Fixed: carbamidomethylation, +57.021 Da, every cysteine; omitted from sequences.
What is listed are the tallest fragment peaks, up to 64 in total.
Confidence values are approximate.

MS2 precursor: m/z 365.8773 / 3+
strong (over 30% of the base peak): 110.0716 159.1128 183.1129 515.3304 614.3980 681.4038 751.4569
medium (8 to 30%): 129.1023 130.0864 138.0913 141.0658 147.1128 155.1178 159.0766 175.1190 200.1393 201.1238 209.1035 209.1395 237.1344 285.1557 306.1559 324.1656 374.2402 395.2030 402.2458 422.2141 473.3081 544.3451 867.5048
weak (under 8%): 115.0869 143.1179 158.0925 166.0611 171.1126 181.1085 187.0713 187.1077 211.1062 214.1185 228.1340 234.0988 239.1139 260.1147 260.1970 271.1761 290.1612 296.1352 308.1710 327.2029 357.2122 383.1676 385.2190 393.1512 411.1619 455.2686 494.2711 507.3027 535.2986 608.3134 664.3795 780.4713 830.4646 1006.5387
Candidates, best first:
* EVSVHAVNLK (confident)
Molecular formula: C48H82N14O15
Monoisotopic mass: 1094.6084 Da
Mass error: +1.5 ppm
Matched intensity: 43%
Bonds covered: 8 of 9
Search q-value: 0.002
Neutral mass: 1094.610 Da
Stretches of unproven order: E1-V2
Matched peaks:
* 147.1128 = y(1)+
* 260.1970 = y(2)+
* 374.2402 = y(3)+
* 473.3081 = y(4)+
* 544.3451 = y(5)+
* 681.4038 = y(6)+
* 780.4713 = y(7)+
* 867.5048 = y(8)+
* 129.1023 = y(1)-H2O+
* 130.0864 = y(1)-NH3+
* 357.2122 = y(3)-NH3+
* 664.3795 = y(6)-NH3+
* 211.1062 = b(2)-H2O+
* 201.1238 = a(2)+
* 285.1557 = int(AVN)
* 306.1559 = int(SVH-H2O)
* 308.1710 = int(VHA)
* 324.1656 = int(SVH)
* 327.2029 = int(VNL)
* 395.2030 = int(SVHA)
* 422.2141 = int(HAVN)
* 110.0716 = immonium H

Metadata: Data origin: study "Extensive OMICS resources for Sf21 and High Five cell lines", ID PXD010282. The study's record names Spodoptera frugiperda and Trichoplusia ni. Experimental condition: strain: Sf21; material: cells; extract: tryptic peptides, high pH reversed-phase prefractionated; method: MaxQuant Andromeda peak list, HCD FTMS. Peptides were generated by digestion with trypsin. Fragments with a clear isotope pattern were recalculated as singly charged ions.